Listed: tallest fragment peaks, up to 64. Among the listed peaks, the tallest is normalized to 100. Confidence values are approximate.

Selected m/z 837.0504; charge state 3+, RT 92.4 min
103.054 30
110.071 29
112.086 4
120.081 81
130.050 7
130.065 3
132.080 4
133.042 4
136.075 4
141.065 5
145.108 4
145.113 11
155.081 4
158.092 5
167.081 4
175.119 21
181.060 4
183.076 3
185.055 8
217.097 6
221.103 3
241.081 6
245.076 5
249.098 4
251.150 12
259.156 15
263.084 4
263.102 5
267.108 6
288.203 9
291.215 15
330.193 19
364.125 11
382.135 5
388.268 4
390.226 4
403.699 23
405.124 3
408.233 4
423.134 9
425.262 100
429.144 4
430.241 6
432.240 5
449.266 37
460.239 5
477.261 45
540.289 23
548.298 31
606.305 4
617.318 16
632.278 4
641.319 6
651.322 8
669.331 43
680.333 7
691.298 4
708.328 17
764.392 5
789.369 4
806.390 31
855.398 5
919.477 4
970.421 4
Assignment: (itraq4)-NAFAC(cam)FDEEASGFIHEDHLR
Conf.: 0.99
Runners-up: none
Mods: an iTRAQ 4-plex tag on the N-terminus and carbamidomethylation on C5
Chemical formula: C107[13C]3H157N30[15N]O35S
Intensity explained: 78%
Cleavages seen: 15 of 19
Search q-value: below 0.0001
Protein match: Myosin regulatory light polypeptide 9 (MYL9, P24844)
Residues: 105-124
Precursor neutral mass: 2508.129 Da
Order taken from the database: A10-F13
Peak labels:
y1	175.119
y2	288.203
y3	425.262
y4	540.289
y5	669.331
y6	806.390
y6^2	403.699
y7	919.477
y7^2	460.239
y11^2	641.319
b1	259.156
b2	330.193
b3	477.261
b4	548.298
b5	708.328
b6	855.398
b7	970.421
y1-NH3	158.092
y3-NH3	408.233
y5-H2O	651.322
y6-NH3	789.369
b5-NH3	691.298
a3	449.266
a5	680.333
int(DE)	245.076
int(HE-H2O)	249.098
int(IH)	251.150
int(FD)	263.102
int(HE)	267.108
int(HED-H2O)	364.125
int(HED)	382.135
int(C(cam)FD)	423.134
immonium H	110.071
immonium R-NH3	112.086
immonium F	120.081
immonium C(cam)	133.042

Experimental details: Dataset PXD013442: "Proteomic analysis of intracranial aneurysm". Sample origin: Homo sapiens. The sample: material: brain vessel tissue; groups in itraq mix: control and three intracranial aneurysm subgroups (pooled). Peptides were produced with trypsin as the protease. MS/MS on LTQ Orbitrap, fragmentation by HCD.